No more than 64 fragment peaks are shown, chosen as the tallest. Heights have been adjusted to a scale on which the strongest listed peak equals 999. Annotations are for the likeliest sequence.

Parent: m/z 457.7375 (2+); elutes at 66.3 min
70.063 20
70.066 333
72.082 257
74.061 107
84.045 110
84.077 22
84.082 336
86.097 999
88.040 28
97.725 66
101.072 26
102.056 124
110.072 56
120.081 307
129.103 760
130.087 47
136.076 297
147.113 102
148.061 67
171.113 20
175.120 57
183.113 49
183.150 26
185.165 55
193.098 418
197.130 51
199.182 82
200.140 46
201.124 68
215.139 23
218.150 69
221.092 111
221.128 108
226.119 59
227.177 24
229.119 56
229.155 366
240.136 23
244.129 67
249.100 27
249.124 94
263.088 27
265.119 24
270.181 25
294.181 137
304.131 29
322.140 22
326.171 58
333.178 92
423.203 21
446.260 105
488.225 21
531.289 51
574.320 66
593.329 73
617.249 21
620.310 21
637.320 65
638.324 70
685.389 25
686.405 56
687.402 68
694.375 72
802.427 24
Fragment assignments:
- 218.150: y(2) +KA
- 333.178: y(3) +D
- 446.260: y(4) +I
- 593.329: y(5) +F
- 694.375: y(6) +T
- 221.092: b(2) +GY
- 322.140: b(3) +T
- 200.140: y(2)-H2O
- 201.124: y(2)-NH3
- 304.131: b(3)-H2O
- 193.098: a(2)
- 74.061: Imm-T
- 84.082: Imm-K-NH3
- 86.097: Imm-L/I
- 88.040: Imm-D
- 120.081: Imm-F
- 136.076: Imm-Y
Candidate: GYTFIDKA (80%)

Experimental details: Sample species: Nematostella vectensis. Experimental condition: material: whole polyps (3 females pooled); strain: North Carolina population; treatment: control (20 °C, normal conditions). Digestion of the proteins employed trypsin. Tandem mass spectra were obtained on Q Exactive by means of HCD fragmentation.